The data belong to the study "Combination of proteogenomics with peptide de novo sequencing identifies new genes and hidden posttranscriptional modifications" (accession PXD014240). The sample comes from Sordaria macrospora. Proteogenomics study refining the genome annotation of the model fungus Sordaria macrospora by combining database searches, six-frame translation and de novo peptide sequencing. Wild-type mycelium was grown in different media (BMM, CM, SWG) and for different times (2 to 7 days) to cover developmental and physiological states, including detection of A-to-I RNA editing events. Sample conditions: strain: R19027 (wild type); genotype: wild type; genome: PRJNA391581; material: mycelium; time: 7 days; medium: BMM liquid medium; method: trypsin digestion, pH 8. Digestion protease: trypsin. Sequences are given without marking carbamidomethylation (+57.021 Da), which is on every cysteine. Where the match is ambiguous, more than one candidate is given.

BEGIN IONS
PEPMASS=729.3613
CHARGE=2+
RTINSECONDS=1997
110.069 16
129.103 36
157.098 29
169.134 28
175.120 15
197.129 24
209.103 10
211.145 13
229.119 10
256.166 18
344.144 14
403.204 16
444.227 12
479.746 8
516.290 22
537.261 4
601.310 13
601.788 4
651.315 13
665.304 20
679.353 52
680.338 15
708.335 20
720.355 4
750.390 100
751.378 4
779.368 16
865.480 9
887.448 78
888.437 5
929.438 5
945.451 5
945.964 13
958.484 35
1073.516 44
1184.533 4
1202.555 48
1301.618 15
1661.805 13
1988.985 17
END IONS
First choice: GVVEDAHAYLNNR [99%]
Molecular formula: C62H96N20O21; Precursor error: +1.5 ppm; Cleavages seen: 10 of 12; Organism: Sordaria macrospora; Order not shown by the fragments: G1-V2
Peak labels: y1 = 175.120, y3 = 403.204, y4 = 516.290, y5 = 679.353, y6 = 750.390, y7 = 887.448, y7^2+ = 444.227, y8 = 958.484, y8^2+ = 479.746, y9 = 1073.516, y9^2+ = 537.261, y10 = 1202.555, y10^2+ = 601.788, y11 = 1301.618, y11^2+ = 651.315, b2 = 157.098, b3 = 256.166, b7 = 708.335, b8 = 779.368, y10-H2O = 1184.533, a2 = 129.103, a7 = 680.338, a8 = 751.378, p-H2O^2+ = 720.355, int AH = 209.103, int VE = 229.119, int VED = 344.144, imm(H) = 110.069